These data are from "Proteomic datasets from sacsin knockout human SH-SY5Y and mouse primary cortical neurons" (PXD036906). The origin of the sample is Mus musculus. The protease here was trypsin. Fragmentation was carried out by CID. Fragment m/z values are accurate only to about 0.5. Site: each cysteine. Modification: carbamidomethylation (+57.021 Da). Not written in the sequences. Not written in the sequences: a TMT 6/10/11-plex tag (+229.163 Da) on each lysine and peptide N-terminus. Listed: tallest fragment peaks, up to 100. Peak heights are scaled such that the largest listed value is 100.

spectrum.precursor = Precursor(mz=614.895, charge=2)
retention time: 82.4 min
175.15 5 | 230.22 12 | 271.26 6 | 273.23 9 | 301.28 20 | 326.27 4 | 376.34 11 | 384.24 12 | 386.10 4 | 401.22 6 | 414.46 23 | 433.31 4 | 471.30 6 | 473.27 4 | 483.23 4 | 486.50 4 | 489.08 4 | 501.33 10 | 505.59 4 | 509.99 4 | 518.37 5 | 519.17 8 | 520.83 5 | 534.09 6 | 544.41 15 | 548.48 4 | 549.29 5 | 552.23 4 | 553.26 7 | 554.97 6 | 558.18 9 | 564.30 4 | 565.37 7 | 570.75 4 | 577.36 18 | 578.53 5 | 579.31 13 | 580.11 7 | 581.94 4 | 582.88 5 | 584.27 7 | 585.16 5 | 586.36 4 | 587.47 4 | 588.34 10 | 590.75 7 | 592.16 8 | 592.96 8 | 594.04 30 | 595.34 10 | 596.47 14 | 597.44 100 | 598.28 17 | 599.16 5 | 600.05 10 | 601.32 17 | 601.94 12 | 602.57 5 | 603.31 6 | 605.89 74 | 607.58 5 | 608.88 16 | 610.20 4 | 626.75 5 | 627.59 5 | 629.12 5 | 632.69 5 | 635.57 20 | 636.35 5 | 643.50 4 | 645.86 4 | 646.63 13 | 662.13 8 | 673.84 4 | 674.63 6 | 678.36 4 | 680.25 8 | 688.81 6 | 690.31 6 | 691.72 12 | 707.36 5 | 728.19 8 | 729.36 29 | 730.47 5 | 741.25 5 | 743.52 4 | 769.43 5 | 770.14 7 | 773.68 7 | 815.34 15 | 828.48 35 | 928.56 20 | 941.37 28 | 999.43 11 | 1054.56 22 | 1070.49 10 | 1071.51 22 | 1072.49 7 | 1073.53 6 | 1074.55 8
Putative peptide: ALSDLVLLR
Certainty: 99%
Bonds covered: 7 of 8 | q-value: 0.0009 | Neutral mass: 1227.775 Da
Fragment assignments:
175.15	y1 +R
401.22	y3 +LL
815.34	y7
928.56	y8 +L
301.28	b1 +A
414.46	b2 +L
501.33	b3 +S
729.36	b5 +DL
828.48	b6 +V
941.37	b7 +L
1054.56	b8 +L
384.24	y3-NH3
596.47	y5-NH3
273.23	a1
473.27	a3
588.34	a4
605.89	precursor-H2O(2+)
730.47	b5+i